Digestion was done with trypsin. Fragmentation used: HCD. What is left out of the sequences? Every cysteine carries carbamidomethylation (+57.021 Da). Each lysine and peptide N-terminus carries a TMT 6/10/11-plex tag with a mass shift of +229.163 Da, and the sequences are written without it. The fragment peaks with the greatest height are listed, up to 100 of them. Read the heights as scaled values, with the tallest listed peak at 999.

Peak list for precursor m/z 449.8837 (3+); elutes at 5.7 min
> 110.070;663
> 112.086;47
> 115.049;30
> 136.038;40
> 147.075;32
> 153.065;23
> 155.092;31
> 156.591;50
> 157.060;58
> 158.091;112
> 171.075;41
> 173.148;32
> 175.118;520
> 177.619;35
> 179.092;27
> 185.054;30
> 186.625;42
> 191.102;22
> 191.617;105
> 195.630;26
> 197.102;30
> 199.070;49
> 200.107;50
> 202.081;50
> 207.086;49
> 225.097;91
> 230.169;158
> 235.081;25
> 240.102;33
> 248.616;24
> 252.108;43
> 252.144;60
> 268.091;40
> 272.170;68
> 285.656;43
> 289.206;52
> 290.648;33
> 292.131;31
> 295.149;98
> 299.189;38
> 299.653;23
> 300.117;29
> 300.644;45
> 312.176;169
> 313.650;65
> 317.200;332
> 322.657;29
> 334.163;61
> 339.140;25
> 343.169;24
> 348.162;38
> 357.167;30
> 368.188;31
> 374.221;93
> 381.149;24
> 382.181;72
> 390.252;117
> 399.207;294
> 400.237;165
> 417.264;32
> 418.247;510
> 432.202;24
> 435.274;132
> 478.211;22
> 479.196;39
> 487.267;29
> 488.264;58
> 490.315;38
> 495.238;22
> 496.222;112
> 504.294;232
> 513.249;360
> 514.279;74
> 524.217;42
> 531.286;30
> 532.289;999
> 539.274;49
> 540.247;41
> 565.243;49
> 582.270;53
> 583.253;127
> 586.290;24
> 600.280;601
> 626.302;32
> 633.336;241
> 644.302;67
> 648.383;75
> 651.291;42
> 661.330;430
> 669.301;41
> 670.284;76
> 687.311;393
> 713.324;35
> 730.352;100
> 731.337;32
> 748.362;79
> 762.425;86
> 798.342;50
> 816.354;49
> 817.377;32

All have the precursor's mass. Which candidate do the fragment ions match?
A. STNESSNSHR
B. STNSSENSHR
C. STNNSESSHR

It is A, STNESSNSHR. Matched fragment ions of the b and y series: 15 for A, 10 for B and 9 for C.

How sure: 0.99
Assignments:
imm. H	110.070
imm. R-NH3	112.086
y2 2+	156.591
y1-NH3	158.091
y1	175.118
y3-H2O 2+	191.102
int(SH-CO)	197.102
y3 2+	200.107
int(SN)	202.081
int(SH-H2O)	207.086
int(SH)	225.097
tag ion	230.169
y4-NH3 2+	248.616
a1	289.206
y5-NH3 2+	292.131
y2-NH3	295.149
y5 2+	300.644
y2	312.176
b1	317.200
int(NSH)	339.140
y3-NH3	382.181
a2	390.252
y3	399.207
b2-H2O	400.237
b2	418.247
y4-H2O	495.238
y4-NH3	496.222
a3	504.294
y4	513.249
b3-H2O	514.279
b3	532.289
y5-H2O	582.270
y5-NH3	583.253
y5	600.280
a4	633.336
b4-NH3	644.302
b4	661.330
y6-H2O	669.301
y6-NH3	670.284
y6	687.311
b5-H2O	730.352
b5-NH3	731.337
b5	748.362
y7-H2O	798.342
y7	816.354
b6-H2O	817.377